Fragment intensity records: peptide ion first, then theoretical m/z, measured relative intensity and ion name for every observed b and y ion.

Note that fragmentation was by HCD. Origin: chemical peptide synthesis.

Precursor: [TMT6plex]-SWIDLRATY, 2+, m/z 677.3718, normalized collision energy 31
(1037.542 : 6.0) <y8>
(851.462 : 3.0) <y7>
(844.477 : 4.0) <b5>
(738.378 : 3.0) <y6>
(731.393 : 100.0) <b4>
(623.351 : 96.0) <y5>
(616.366 : 7.0) <b3>
(586.835 : 5.0) <b8 2+>
(536.311 : 1.0) <b7 2+>
(510.267 : 1.0) <y4>
(503.282 : 6.0) <b2>
(500.793 : 10.0) <b6 2+>
(317.202 : 6.0) <b1>
(283.129 : 3.0) <y2>
(182.081 : 3.0) <y1>

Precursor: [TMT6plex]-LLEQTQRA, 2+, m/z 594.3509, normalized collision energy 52
(845.448 : 2.0) <y7>
(732.363 : 2.0) <y6>
(713.440 : 9.0) <b4>
(603.321 : 5.0) <y5>
(585.381 : 44.0) <b3>
(475.262 : 4.0) <y4>
(456.338 : 60.0) <b2>
(374.215 : 7.0) <y3>
(343.254 : 100.0) <b1>
(246.156 : 10.0) <y2>

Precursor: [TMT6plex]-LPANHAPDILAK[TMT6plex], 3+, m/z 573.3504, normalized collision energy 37
(956.598 : 3.0) <y7>
(885.561 : 49.0) <y6>
(833.483 : 8.0) <b6>
(788.508 : 9.0) <y5>
(762.446 : 12.0) <b5>
(673.481 : 18.0) <y4>
(625.387 : 100.0) <b4>
(579.827 : 1.0) <b9 2+>
(560.397 : 29.0) <y3>
(523.285 : 7.0) <b8 2+>
(511.344 : 9.0) <b3>
(447.313 : 40.0) <y2>
(443.284 : 3.0) <y6 2+>
(417.245 : 17.0) <b6 2+>
(381.727 : 54.0) <b5 2+>
(376.276 : 21.0) <y1>
(343.254 : 19.0) <b1>

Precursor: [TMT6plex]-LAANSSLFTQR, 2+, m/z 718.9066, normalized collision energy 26
(1262.694 : 21.0) <b10>
(1134.636 : 18.0) <b9>
(1094.559 : 100.0) <y10>
(1033.588 : 41.0) <b8>
(1023.522 : 42.0) <y9>
(952.485 : 28.0) <y8>
(886.520 : 38.0) <b7>
(838.442 : 16.0) <y7>
(773.435 : 19.0) <b6>
(751.410 : 9.0) <y6>
(599.371 : 16.0) <b4>
(551.294 : 8.0) <y4>
(485.328 : 25.0) <b3>
(414.291 : 43.0) <b2>
(404.225 : 11.0) <y3>
(343.254 : 93.0) <b1>
(175.119 : 46.0) <y1>

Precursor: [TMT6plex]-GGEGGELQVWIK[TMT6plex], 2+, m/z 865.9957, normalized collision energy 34
(1444.800 : 3.0) <y11>
(1355.716 : 21.0) <b11>
(1258.736 : 14.0) <y9>
(1242.632 : 32.0) <b10>
(1201.714 : 5.0) <y8>
(1144.693 : 2.0) <y7>
(1056.552 : 66.0) <b9>
(1015.650 : 16.0) <y6>
(957.484 : 69.0) <b8>
(902.566 : 16.0) <y5>
(829.425 : 31.0) <b7>
(774.508 : 29.0) <y4>
(716.341 : 47.0) <b6>
(675.439 : 76.0) <y3>
(587.299 : 10.0) <b5>
(530.277 : 7.0) <b4>
(489.360 : 49.0) <y2>
(473.256 : 31.0) <b3>
(376.276 : 100.0) <y1>
(344.213 : 5.0) <b2>
(287.192 : 10.0) <b1>

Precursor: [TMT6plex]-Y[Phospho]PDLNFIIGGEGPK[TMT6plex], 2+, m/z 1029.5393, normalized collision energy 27
(1585.879 : 25.0) <y13>
(1528.729 : 15.0) <b11>
(1373.799 : 18.0) <y11>
(1342.665 : 5.0) <b9>
(1285.643 : 21.0) <b8>
(1172.559 : 20.0) <b7>
(1146.672 : 8.0) <y9>
(1059.475 : 14.0) <b6>
(999.604 : 14.0) <y8>
(912.407 : 17.0) <b5>
(886.520 : 32.0) <y7>
(798.364 : 12.0) <b4>
(793.443 : 4.0) <y13 2+>
(773.435 : 73.0) <y6>
(716.414 : 13.0) <y5>
(685.280 : 74.0) <b3>
(659.393 : 6.0) <y4>
(530.350 : 68.0) <y3>
(473.328 : 27.0) <y2>
(473.200 : 100.0) <b1>
(376.276 : 19.0) <y1>